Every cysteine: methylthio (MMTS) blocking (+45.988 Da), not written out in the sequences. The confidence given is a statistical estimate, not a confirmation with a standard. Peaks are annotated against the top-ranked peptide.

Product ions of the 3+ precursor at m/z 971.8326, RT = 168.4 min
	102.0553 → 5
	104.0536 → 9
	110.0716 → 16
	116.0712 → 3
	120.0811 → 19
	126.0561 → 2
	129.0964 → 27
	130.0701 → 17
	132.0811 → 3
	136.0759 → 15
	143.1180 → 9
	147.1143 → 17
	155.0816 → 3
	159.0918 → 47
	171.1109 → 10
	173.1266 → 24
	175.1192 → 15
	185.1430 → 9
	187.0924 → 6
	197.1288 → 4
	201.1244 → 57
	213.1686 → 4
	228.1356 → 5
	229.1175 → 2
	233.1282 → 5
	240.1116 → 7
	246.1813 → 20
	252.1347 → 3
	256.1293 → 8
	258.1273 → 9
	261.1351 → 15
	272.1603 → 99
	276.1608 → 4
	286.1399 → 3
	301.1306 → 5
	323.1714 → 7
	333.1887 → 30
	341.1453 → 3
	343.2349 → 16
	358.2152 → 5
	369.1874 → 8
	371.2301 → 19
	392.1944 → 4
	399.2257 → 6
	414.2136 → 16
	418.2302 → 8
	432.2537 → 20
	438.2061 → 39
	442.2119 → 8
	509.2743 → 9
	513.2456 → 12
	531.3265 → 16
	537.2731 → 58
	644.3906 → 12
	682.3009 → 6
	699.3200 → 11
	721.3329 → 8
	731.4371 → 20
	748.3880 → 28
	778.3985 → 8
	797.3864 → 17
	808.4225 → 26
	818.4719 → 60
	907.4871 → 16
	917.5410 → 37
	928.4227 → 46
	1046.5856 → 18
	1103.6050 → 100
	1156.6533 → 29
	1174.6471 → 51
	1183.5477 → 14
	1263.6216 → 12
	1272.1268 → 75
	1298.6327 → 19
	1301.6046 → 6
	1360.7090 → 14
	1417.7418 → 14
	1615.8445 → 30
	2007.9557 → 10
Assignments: 175.1192 [y1]; 333.1887 [y3]; 432.2537 [y4]; 531.3265 [y5]; 731.4371 [y7]; 818.4719 [y8]; 917.5410 [y9]; 1046.5856 [y10]; 1103.6050 [y11]; 1174.6471 [y12]; 1360.7090 [y13]; 1417.7418 [y14]; 1615.8445 [y16]; 1272.1268 [y25^2]; 201.1244 [b2]; 272.1603 [b3]; 371.2301 [b4]; 808.4225 [b9]; 907.4871 [b10]; 1298.6327 [b13]; 1263.6216 [y25-NH3^2]; 173.1266 [a2]; 343.2349 [a4]; 143.1180 [AV-CO internal]; 155.0816 [PG internal]; 171.1109 [AV internal]; 197.1288 [VP internal]; 229.1175 [EV internal]; 252.1347 [PPG internal]; 256.1293 [PTG internal]; 286.1399 [ADV internal]; 323.1714 [PPGA internal]; 341.1453 [PGAD internal]; 442.2119 [PTGW internal]; 513.2456 [PTGWA internal]; 102.0553 [immonium E]; 104.0536 [immonium M]; 136.0759 [immonium Y]; 159.0918 [immonium W]
ID: SLAVPPGADVPYMPTGWAGEVSSLVVGTR (0.99)
Share of listed intensity explained: 63%; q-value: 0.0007; Protein: Syncollin (A0A8V0Y4I2); Position in protein: 52-80; Taxon: Gallus gallus; Termini: one end was not made by the enzyme; Residues whose order the peaks leave open: S1-L2, P5-D9, P11-M13, P14-T15, S23-L24, G27-T28

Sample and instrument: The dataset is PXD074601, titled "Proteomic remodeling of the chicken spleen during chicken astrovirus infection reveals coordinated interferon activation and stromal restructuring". The sample material stems from Gallus gallus. Conditions of this sample: strain: specific-pathogen-free White Leghorn; material: spleen; time: 4 days post-infection. Proteins were digested with trypsin. Instrument of acquisition: Q Exactive.